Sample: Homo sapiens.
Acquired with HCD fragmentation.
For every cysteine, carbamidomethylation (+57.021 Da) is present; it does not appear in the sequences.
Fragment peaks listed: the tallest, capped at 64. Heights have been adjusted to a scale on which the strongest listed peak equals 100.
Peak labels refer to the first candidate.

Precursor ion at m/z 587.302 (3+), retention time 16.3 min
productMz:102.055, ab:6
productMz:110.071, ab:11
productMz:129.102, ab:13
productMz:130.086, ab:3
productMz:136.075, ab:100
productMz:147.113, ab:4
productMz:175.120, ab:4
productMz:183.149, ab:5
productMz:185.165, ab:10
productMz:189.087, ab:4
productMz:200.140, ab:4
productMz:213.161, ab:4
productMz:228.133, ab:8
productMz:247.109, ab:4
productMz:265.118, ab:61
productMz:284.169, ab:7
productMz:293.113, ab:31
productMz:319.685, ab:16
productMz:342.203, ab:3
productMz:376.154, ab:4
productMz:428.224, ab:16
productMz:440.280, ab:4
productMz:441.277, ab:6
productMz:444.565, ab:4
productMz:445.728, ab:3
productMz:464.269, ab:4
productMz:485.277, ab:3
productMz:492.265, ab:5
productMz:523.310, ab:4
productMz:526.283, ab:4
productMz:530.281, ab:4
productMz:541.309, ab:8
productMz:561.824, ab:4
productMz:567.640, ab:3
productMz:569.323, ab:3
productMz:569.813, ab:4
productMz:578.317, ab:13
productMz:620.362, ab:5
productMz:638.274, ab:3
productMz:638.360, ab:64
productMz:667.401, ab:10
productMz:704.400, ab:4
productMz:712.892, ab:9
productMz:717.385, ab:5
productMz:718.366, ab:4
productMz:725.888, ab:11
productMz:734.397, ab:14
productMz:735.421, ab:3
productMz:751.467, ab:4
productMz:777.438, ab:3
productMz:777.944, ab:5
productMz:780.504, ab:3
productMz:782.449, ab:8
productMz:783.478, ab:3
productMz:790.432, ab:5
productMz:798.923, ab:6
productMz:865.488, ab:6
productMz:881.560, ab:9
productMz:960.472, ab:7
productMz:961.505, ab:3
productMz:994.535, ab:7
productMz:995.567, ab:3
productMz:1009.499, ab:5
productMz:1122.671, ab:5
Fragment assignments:
* 102.055 = E immonium
* 110.071 = H immonium
* 129.102 = y1-H2O
* 130.086 = y1-NH3
* 136.075 = Y immonium
* 147.113 = y1
* 189.087 = int. ST
* 200.140 = int. NL-CO
* 228.133 = int. NL
* 265.118 = a2
* 284.169 = y2
* 293.113 = b2
* 319.685 = y6^2
* 428.224 = y4
* 541.309 = y5
* 638.274 = b5
* 638.360 = y6
* 725.888 = y13-NH3^2
* 734.397 = y13^2
* 798.923 = y14^2
* 865.488 = y8
* 994.535 = y9
Suggested sequence: YESTR[+0.9840]KENLPISGHK, probability 0.70; else YESTRKEN[+0.9840]LPISGHK, probability 0.25
The doubt is over which residue is modified.
Source protein: Filaggrin (FLG, P20930); Taxon: Homo sapiens